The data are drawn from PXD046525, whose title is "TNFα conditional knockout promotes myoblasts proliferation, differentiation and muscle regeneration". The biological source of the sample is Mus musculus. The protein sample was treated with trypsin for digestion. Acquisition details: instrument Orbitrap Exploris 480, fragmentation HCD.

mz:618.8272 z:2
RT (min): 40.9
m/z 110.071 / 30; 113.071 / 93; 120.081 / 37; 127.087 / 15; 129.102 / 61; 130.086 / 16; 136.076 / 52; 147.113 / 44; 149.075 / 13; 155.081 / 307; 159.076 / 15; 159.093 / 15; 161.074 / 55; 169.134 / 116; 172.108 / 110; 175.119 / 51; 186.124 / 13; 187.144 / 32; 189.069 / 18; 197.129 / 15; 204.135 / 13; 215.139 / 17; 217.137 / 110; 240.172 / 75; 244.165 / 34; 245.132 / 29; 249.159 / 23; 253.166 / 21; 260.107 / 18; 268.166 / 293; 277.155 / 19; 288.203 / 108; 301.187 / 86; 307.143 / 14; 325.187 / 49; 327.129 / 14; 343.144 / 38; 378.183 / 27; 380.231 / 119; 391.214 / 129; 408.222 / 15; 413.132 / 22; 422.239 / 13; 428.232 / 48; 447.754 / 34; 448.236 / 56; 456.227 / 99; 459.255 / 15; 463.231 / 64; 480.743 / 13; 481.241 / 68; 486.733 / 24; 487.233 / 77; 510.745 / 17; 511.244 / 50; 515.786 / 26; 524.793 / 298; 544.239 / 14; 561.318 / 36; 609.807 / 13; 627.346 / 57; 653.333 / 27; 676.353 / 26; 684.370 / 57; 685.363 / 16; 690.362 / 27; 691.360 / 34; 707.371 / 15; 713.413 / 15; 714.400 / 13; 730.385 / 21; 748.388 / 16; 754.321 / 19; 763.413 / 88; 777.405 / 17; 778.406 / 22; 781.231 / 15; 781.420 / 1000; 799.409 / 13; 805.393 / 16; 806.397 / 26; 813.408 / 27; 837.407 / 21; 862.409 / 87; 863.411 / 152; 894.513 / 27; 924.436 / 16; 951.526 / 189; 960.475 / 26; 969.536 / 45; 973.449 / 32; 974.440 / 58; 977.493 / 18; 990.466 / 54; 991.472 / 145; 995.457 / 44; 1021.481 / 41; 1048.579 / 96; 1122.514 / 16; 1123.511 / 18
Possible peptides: {"GMPGLPGPAGTPGK": "99%"}
Formula: C54H89N15O16S; Calculated mass: 1235.6332 Da; Error: +5.3 ppm; Share of listed intensity explained: 54%; Bonds covered: 10 of 13; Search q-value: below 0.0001; Source protein: Collagen alpha-2(V) chain (Col5a2, Q3U962); Neutral mass: 1235.640 Da
Peak annotations: 127.087 [int(PG-CO)] | 129.102 [y1-H2O] | 130.086 [y1-NH3] | 147.113 [y1] | 155.081 [int(PG)] | 159.076 [int(GT)] | 161.074 [a2] | 186.124 [y2-H2O] | 189.069 [b2] | 204.135 [y2] | 268.166 [int(PGL)] | 301.187 [y3] | 325.187 [int(GLPG)] | 343.144 [b4] | 391.214 [y9^2+] | 422.239 [int(PGLPG)] | 428.232 [a5] | 447.754 [y10^2+] | 456.227 [b5] | 459.255 [y5] | 481.241 [int(PGPAGT)] | 515.786 [y12-H2O^2+] | 524.793 [y12^2+] | 627.346 [y7] | 684.370 [y8] | 763.413 [y9-H2O] | 781.420 [y9] | 951.526 [y11] | 1048.579 [y12]
Probable co-eluting peptide: LMQGDEIC(cam)LR, charge 2, m/z 617.80; its peaks: 175.119 [y1] | 245.132 [b2] | 288.203 [y2] | 448.236 [y3] | 561.318 [y4] | 690.362 [y5] | 805.393 [y6] | 862.409 [y7] | 990.466 [y8]